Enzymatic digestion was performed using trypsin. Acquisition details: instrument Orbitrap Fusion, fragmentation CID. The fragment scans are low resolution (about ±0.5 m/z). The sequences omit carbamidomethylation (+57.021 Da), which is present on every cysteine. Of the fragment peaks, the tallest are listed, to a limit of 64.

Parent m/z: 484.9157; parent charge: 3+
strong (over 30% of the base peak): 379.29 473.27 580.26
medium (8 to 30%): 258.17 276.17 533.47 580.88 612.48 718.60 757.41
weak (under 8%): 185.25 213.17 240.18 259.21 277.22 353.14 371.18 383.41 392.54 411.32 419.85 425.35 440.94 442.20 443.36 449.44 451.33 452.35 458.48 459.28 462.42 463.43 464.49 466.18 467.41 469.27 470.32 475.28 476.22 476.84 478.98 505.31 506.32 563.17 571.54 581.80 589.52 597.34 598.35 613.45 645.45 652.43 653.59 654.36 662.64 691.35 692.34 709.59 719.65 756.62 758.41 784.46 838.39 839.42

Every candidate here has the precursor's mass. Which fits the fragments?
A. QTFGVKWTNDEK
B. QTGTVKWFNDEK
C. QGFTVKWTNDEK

B
Looking at matched b and y ions, we get 7 for A, 9 for B and 6 for C.

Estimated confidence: confident, 99%
Marked peaks:
- 213.17: b2-NH3
- 258.17: y2-H2O
- 276.17: y2
- 371.18: b4-NH3
- 419.85: y6²⁺
- 469.27: b5-H2O
- 505.31: y4
- 506.32: y4+i
- 533.47: y8²⁺
- 580.26: b10-H2O²⁺
- 589.52: b10²⁺
- 597.34: b6-H2O
- 598.35: b6-H2O+i
- 612.48: y10²⁺
- 652.43: y5
- 653.59: y5+i
- 838.39: y6
- 839.42: y6+i